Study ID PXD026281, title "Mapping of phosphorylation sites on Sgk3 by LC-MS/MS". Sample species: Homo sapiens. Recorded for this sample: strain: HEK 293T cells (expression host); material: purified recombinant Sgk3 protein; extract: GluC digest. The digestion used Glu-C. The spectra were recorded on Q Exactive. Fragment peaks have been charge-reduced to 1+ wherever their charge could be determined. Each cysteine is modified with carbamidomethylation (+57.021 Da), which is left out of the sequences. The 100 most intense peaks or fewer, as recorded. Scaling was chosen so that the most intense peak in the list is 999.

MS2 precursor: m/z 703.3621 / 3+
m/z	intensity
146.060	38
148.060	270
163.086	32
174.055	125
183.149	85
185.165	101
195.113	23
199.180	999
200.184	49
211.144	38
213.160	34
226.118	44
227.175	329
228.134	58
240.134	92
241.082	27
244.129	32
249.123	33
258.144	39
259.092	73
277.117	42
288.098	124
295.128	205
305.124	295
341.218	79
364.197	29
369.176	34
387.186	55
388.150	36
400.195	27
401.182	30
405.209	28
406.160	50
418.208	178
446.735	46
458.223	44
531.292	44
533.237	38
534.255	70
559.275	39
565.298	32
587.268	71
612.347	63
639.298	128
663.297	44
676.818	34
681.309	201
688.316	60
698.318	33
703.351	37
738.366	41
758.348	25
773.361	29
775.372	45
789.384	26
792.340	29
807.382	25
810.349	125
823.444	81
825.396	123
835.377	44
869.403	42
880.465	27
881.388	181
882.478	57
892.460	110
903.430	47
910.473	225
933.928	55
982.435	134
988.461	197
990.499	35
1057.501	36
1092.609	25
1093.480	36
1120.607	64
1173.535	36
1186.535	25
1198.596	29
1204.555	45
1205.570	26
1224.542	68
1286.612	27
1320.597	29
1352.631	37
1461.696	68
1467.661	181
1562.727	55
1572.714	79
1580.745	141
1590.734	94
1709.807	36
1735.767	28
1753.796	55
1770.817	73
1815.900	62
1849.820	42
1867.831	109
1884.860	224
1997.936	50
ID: VLQRDPNSPLYSVKSFEE (prob. 98%)
PTMs: none | Molecular formula: C94H146N24O31 | Monoisotopic mass: 2107.0586 Da | Mass error: +2.8 ppm | Intensity explained: 23% | Cleavages seen: 10 of 17 | Stretches of unproven order: V1-L2, R4-D5, P6-N7, P9-L10, K14-E17
Labelled peaks:
y1+ 148.06
a2+ 185.17
b2+ 213.16
y2-H2O+ 259.09
b3+ 341.22
internal QRD 400.20
y3-H2O+ 406.16
b8-H2O++ 446.74
b5+ 612.35
y5+ 639.30
y6+ 738.37
y7-H2O+ 807.38
b7+ 823.44
y7+ 825.40
a8+ 882.48
b8-H2O+ 892.46
b8+ 910.47
y8+ 988.46
b9-NH3+ 990.50
a10+ 1092.61
b10+ 1120.61
y10+ 1198.60